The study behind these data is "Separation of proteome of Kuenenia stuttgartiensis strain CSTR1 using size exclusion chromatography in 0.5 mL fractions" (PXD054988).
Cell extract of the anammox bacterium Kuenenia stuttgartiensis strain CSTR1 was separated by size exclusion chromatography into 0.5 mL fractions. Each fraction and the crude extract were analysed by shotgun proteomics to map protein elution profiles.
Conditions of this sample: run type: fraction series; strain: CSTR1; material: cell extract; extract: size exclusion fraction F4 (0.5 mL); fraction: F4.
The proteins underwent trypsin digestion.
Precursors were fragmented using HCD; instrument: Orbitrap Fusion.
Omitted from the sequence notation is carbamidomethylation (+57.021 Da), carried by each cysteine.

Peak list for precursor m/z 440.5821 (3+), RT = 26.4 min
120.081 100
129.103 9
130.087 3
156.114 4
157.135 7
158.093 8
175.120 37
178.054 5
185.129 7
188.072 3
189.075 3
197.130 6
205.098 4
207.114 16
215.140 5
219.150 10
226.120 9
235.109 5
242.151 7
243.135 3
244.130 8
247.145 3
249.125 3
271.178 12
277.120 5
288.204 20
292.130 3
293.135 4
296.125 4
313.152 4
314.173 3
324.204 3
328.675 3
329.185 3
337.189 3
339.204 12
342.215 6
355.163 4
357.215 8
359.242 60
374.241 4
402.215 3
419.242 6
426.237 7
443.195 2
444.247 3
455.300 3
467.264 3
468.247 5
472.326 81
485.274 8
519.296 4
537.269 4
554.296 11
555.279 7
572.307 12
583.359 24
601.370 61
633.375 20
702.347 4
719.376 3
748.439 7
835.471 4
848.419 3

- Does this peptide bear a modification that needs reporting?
  No modification to report.

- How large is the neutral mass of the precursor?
  1318.724 Da, found by subtracting 1.00728 from the m/z and multiplying the difference by 3.

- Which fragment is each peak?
  175.120 y1; 288.204 y2; 359.242 y3; 472.326 y4; 601.370 y5; 748.439 y6; 835.471 y7; 244.130 b2; 357.215 b3; 485.274 b4; 572.307 b5; 719.376 b6; 848.419 b7; 158.093 y1-NH3; 271.178 y2-NH3; 342.215 y3-NH3; 455.300 y4-NH3; 583.359 y5-H2O; 226.120 b2-H2O; 339.204 b3-H2O; 467.264 b4-H2O; 468.247 b4-NH3; 554.296 b5-H2O; 555.279 b5-NH3; 702.347 b6-NH3; 157.135 int. LA-CO; 185.129 int. LA; 207.114 int. SF-CO; 215.140 int. EL-CO; 235.109 int. SF; 242.151 int. LQ; 243.135 int. EL; 249.125 int. FE-CO; 277.120 int. FE; 314.173 int. ELA; 329.185 int. LQS; 120.081 Imm-F

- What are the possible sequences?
  DKLQSFELALR
Conf.: confident, 99%

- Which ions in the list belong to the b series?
  b2, b3, b4, b5, b6 and b7.

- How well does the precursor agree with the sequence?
  The calculated m/z comes out at 440.5821, for an error of 0.0 ppm.